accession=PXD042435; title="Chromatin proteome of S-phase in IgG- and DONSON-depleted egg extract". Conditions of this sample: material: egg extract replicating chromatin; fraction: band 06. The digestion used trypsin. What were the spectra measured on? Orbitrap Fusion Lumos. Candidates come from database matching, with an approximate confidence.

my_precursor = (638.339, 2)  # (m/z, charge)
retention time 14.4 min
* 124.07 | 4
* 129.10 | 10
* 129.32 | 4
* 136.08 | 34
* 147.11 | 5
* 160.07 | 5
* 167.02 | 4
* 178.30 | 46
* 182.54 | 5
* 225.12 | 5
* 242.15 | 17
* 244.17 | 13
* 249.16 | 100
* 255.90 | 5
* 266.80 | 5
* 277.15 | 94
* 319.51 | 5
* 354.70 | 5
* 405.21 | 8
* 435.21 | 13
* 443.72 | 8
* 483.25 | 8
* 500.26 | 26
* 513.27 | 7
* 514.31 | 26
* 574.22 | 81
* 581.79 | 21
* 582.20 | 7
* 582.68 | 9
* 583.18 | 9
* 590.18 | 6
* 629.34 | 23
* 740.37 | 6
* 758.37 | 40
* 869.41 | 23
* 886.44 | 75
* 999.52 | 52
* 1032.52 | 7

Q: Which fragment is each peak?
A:
mz,ion
129.10,y1-H2O
136.08,imm. Y
147.11,y1
242.15,internal IQ
244.17,y2
249.16,a2
277.15,b2
405.21,internal YIQ
435.21,y7-NH3^2
443.72,y7^2
500.26,y8^2
514.31,y4
581.79,y9^2
629.34,y5
740.37,y6-H2O
758.37,y6
869.41,y7-NH3
886.44,y7
999.52,y8
1032.52,b8

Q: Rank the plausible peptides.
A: LYIQEDNRPK (prob. 99%)

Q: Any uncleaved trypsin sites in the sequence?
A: Missed sites: 0.